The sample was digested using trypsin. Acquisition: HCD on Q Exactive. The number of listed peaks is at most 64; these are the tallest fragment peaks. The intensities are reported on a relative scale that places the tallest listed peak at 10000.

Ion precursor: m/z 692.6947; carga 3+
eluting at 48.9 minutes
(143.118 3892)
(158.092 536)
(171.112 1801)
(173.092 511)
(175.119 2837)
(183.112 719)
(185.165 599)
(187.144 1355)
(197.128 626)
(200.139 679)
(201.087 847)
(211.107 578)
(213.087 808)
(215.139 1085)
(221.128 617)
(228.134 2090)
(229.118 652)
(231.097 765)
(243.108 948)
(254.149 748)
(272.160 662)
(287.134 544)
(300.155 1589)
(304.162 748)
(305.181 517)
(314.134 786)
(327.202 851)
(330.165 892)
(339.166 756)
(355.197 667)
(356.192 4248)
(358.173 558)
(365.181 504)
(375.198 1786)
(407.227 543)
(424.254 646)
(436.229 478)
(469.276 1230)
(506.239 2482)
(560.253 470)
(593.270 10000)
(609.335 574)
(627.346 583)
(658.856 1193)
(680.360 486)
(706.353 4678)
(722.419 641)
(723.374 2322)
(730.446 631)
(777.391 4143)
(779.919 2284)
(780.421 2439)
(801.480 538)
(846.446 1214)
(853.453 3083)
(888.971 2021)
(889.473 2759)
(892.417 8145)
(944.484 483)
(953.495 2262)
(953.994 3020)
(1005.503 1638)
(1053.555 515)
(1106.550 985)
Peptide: LNQIGTLTETLDAISMAER
Match probability: 0.99
Close rivals: none
Chemical formula: C87H150N24O32S
Calculated monoisotopic mass: 2075.0569 Da
Precursor mass error: +2.6 ppm
Bond coverage: 14 of 18
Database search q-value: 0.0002
Protein match: Enolase (eno, F4LQU7)
Location: 338-356
Organism: Tepidanaerobacter acetatoxydans
Precursor neutral mass: 2075.062 Da
Explained peaks:
(143.118 3892) [internal-IG-CO]
(158.092 536) [y1-NH3]
(171.112 1801) [internal-IG]
(173.092 511) [internal-AE-CO]
(175.119 2837) [y1]
(183.112 719) [?]
(185.165 599) [?]
(187.144 1355) [internal-TL-CO]
(197.128 626) [internal-TL-H2O]
(200.139 679) [a2]
(201.087 847) [internal-AE]
(211.107 578) [b2-NH3]
(213.087 808) [internal-TE-H2O]
(215.139 1085) [internal-TL]
(221.128 617) [?]
(228.134 2090) [b2]
(229.118 652) [internal-LD]
(231.097 765) [internal-TE]
(243.108 948) [internal-NQ]
(254.149 748) [internal-IGT-H2O]
(272.160 662) [internal-IGT]
(287.134 544) [y2-NH3]
(300.155 1589) [internal-LDA]
(304.162 748) [y2]
(305.181 517) [?]
(314.134 786) [?]
(327.202 851) [?]
(330.165 892) [internal-TLD]
(339.166 756) [b3-NH3]
(355.197 667) [?]
(356.192 4248) [b3]
(358.173 558) [y3-NH3]
(365.181 504) [?]
(375.198 1786) [y3]
(407.227 543) [?]
(424.254 646) [?]
(436.229 478) [?]
(469.276 1230) [b4]
(506.239 2482) [y4]
(560.253 470) [?]
(593.270 10000) [y5]
(609.335 574) [b6-H2O]
(627.346 583) [b6]
(658.856 1193) [?]
(680.360 486) [?]
(706.353 4678) [y6]
(722.419 641) [b7-H2O]
(723.374 2322) [?]
(730.446 631) [?]
(777.391 4143) [y7]
(779.919 2284) [?]
(780.421 2439) [?]
(801.480 538) [?]
(846.446 1214) [?]
(853.453 3083) [?]
(888.971 2021) [?]
(889.473 2759) [?]
(892.417 8145) [y8]
(944.484 483) [?]
(953.495 2262) [b9-NH3]
(953.994 3020) [?]
(1005.503 1638) [y9]
(1053.555 515) [b10-H2O]
(1106.550 985) [y10]